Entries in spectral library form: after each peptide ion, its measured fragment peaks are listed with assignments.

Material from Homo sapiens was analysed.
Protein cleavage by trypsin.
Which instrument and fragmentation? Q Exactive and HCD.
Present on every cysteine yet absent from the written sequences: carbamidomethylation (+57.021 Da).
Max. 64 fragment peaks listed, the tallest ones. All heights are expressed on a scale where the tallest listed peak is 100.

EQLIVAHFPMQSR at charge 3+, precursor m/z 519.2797
{110.073, 31} <imm. H>
{120.082, 41} <imm. F>
{129.068, 27}
{129.103, 21}
{136.077, 31}
{143.120, 8}
{147.078, 7}
{147.115, 13}
{149.047, 19}
{167.058, 23}
{175.121, 14} <y1>
{185.168, 9}
{199.183, 16}
{209.106, 18}
{212.105, 10}
{217.138, 14}
{223.070, 8}
{227.178, 12}
{239.098, 7}
{240.100, 37} <b2-H2O>
{245.132, 8}
{251.106, 41}
{257.142, 7}
{258.108, 11} <b2>
{272.176, 7}
{279.100, 11}
{281.054, 16}
{285.139, 14}
{299.065, 100}
{308.175, 24} <internal-VAH>
{325.195, 9}
{344.979, 18}
{353.188, 24} <b3-H2O>
{356.167, 12}
{359.032, 12}
{404.230, 16}
{408.144, 7}
{415.041, 29}
{421.252, 7}
{451.723, 24} <y7^2>
{455.247, 7} <internal-VAHF>
{475.274, 13}
{487.245, 17} <y8^2>
{510.275, 8}
{530.334, 8}
{536.777, 24} <y9^2>
{572.280, 9}
{589.316, 30}
{593.320, 15} <y10^2>
{610.367, 18}
{611.359, 9}
{618.310, 91} <y5>
{620.310, 10}
{625.357, 9}
{629.420, 9}
{649.867, 14} <y11^2>
{737.374, 14}
{758.439, 27}
{765.381, 47} <y6>
{792.425, 7}
{795.450, 8}
{851.486, 7}
{902.442, 16} <y7>
{973.477, 13} <y8>
Match confidence: high

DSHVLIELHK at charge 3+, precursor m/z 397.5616
{84.045, 11} <imm. E-H2O>
{84.082, 18} <imm. K-NH3>
{86.098, 100} <imm. L/I>
{88.041, 9} <a1>
{101.072, 3}
{102.056, 17} <imm. E>
{104.054, 6}
{110.073, 29} <imm. H>
{120.082, 27}
{129.069, 3}
{129.104, 25} <y1-H2O>
{130.067, 6}
{130.088, 8} <y1-NH3>
{132.083, 9}
{136.077, 5}
{141.068, 4}
{143.120, 5}
{147.115, 13} <y1>
{156.079, 7}
{159.095, 24}
{166.090, 4}
{170.062, 39}
{173.131, 3}
{175.074, 4} <a2>
{175.121, 6}
{187.075, 3}
{187.111, 3}
{187.146, 3}
{199.090, 3}
{201.128, 4}
{225.101, 3}
{227.083, 4}
{237.138, 3}
{244.169, 14}
{251.156, 9}
{254.651, 5} <y4-H2O^2>
{260.201, 3}
{262.648, 11}
{263.156, 3}
{266.163, 8} <y2-H2O>
{284.178, 13} <y2>
{306.651, 5}
{322.120, 4} <b3-H2O>
{340.129, 15} <b3>
{362.191, 4}
{375.205, 4}
{380.192, 9}
{389.193, 24}
{411.213, 4}
{439.198, 22} <b4>
{444.288, 6}
{475.238, 3}
{501.801, 7}
{508.300, 9} <y4-H2O>
{526.306, 14} <y4>
{551.292, 9}
{552.286, 22} <b5>
{608.322, 47}
{619.378, 3}
{630.312, 5}
{639.386, 4} <y5>
{646.302, 4}
{663.326, 6}
{665.358, 3} <b6>
Match confidence: high